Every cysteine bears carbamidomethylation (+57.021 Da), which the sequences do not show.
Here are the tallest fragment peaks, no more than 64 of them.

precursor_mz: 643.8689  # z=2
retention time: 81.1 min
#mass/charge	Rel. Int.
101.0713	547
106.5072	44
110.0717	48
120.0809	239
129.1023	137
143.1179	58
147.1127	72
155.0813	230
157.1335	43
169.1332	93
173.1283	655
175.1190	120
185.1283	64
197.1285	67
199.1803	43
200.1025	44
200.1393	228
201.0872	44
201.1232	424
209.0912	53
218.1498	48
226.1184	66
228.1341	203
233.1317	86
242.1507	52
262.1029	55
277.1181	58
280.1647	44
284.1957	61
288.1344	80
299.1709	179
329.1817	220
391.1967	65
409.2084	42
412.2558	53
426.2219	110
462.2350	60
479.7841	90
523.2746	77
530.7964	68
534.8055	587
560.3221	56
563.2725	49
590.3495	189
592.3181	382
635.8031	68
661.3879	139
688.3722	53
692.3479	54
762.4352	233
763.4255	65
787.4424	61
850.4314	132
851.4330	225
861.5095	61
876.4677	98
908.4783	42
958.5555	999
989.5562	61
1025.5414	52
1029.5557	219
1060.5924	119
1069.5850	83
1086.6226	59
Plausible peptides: {"TVQPVTAGTATLK": "very high"}
Modifications: none; Elemental formula: C56H99N15O19; Calculated mass: 1285.7242 Da; Explained intensity: 58%; Bonds covered: 7 of 12; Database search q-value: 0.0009; Observed mass: 1285.723 Da; Cleavage: one end was not made by the enzyme; Residues whose order the peaks leave open: T1-V2, G8-L12
Identified fragments: y(10) at 958.56 | a(2) at 173.13 | y(11)-H2O^2+ at 534.81 | imm Q at 101.07 | b(2) at 201.12 | y(8) at 762.44 | internal-VQ-CO at 200.14 | b(3) at 329.18 | internal-VQ at 228.13 | y(6) at 590.35 | y(7) at 661.39 | y(1)-H2O at 129.10 | internal-PV-CO at 169.13 | y(10)^2+ at 479.78 | y(11)-NH3 at 1069.59 | y(1) at 147.11 | internal-PV at 197.13 | internal-QP at 226.12 | y(9) at 861.51 | y(11) at 1086.62 | b(4)-NH3 at 409.21 | b(10)-H2O at 908.48

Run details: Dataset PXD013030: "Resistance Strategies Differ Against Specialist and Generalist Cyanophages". Recorded for this sample: organism: Synechococcus; treatment: cyanophage infection. Digest: trypsin. Mass spectrometer: Q Exactive. Fragmentation method: HCD.